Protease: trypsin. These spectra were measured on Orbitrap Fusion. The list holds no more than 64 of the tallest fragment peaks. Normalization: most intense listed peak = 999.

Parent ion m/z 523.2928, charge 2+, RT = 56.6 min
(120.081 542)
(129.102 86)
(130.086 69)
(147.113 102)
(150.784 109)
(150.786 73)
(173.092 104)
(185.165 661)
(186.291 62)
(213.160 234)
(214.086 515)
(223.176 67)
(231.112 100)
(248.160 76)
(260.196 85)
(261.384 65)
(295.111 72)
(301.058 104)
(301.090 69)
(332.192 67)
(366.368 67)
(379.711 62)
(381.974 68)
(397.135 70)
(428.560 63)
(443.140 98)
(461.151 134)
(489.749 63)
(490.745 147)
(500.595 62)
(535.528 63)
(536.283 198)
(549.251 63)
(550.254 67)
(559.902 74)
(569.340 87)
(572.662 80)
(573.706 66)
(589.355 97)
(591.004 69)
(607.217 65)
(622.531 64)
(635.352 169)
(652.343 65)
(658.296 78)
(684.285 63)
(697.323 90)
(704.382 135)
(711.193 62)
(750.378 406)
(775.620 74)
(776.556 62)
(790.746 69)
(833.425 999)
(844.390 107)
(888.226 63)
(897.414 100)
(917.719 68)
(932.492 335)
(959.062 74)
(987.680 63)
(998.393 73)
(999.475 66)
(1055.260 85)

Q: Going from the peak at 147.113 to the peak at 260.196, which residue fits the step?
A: The gap equals 113.083 and corresponds to leucine or isoleucine (L/I), which has a residue mass of 113.084.

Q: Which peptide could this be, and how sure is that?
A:
1) IVEDSEILK (confident)

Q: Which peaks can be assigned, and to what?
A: 129.102: y1-H2O+ | 130.086: y1-NH3+ | 147.113: y1+ | 185.165: a2+ | 213.160: b2+ | 260.196: y2+ | 461.151: int. EDSE | 589.355: y5+ | 704.382: y6+ | 833.425: y7+ | 932.492: y8+

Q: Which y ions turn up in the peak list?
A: y1, y2, y5, y6, y7 and y8.